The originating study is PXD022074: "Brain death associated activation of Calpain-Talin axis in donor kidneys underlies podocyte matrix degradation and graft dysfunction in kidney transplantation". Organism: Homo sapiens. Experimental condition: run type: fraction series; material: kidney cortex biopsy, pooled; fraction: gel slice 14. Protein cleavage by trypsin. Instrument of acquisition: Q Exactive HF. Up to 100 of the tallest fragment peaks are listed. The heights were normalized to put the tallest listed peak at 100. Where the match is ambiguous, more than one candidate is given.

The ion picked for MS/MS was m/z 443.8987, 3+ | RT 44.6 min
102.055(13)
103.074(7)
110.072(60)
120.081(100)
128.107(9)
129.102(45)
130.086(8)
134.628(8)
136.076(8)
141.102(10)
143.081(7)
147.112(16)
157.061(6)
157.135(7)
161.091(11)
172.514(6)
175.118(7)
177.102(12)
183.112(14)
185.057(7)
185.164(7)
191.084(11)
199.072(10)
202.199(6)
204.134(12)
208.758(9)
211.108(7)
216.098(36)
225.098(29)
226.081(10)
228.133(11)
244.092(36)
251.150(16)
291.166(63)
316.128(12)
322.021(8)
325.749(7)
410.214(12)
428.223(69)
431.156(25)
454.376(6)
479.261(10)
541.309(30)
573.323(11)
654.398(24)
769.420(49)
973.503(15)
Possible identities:
1. INEGFDLLHSGK, 0.99
Monoisotopic mass: 1328.6725 Da; Mass error: +1.4 ppm; Intensity explained: 74%; Bond coverage: 9 of 11; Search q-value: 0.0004; Observed mass: 1328.674 Da; Stretches of unproven order: I1-N2, G4-F5
Fragment ions:
147.112: y1
204.134: y2
291.166: y3
428.223: y4
541.309: y5
654.398: y6
769.420: y7
973.503: y9
228.133: b2
129.102: y1-H2O
130.086: y1-NH3
410.214: y4-H2O
211.108: b2-NH3
216.098: int(NE-CO)
225.098: int(HS)
226.081: int(NE-H2O)
244.092: int(NE)
251.150: int(LH)
479.261: int(DLLH)
102.055: Imm-E
110.072: Imm-H
120.081: Imm-F